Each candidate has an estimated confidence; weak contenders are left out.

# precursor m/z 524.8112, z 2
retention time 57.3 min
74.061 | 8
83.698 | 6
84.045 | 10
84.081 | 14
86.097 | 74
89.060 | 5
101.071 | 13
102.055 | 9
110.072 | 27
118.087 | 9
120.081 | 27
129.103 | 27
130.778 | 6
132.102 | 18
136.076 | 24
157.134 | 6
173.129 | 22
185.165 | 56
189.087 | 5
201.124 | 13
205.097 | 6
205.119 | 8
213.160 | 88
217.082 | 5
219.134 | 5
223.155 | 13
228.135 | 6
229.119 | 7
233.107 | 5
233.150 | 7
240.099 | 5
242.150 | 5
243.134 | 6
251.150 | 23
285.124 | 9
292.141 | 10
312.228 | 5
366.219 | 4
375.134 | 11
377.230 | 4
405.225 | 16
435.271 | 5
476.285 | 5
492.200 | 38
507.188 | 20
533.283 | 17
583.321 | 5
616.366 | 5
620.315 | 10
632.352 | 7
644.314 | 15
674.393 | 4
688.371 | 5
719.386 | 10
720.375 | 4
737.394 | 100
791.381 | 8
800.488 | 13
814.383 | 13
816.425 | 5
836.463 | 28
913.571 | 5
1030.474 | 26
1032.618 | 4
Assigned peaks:
* 118.087 = y(1) +V
* 205.119 = y(2) +S
* 583.321 = y(5) +HLQ
* 737.394 = y(7) +PG
* 836.463 = y(8) +V
* 213.160 = b(2) +VL
* 312.228 = b(3) +V
* 719.386 = y(7)-H2O
* 720.375 = y(7)-NH3
* 185.165 = a(2)
* 223.155 = int HL-CO
* 242.150 = int LQ
* 251.150 = int HL
* 292.141 = int PGH
* 405.225 = int PGHL
* 533.283 = int PGHLQ
* 620.315 = int PGHLQS
* 84.045 = imm(Q-NH3)
* 86.097 = imm(L/I)
* 101.071 = imm(Q)
* 110.072 = imm(H)
Assignment: VLVPGHLQSV, probability 0.99
Chemical formula: C48H81N13O13; Calculated monoisotopic mass: 1047.6077 Da; Precursor mass error: +0.2 ppm; Intensity explained: 54%; Protein match: POU domain, class 2, transcription factor 3 (POU2F3, Q9UKI9); Order not shown by the fragments: V1-L2, P4-G5, H6-Q8

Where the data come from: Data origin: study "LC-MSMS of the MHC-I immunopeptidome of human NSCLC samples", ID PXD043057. Derived from Homo sapiens. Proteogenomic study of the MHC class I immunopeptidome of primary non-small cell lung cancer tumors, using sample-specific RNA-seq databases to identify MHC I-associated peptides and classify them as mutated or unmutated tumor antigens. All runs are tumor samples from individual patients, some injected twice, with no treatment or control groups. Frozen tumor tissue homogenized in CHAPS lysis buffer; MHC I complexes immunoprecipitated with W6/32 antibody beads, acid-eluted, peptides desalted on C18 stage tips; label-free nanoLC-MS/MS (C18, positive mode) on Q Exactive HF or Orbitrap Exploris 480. Recorded for this sample: material: lung tumor tissue; clinical group: non-small cell lung carcinoma; extract: MHC class I immunoprecipitation (W6/32), eluted peptides. Which protease was used? None; the peptides were measured undigested.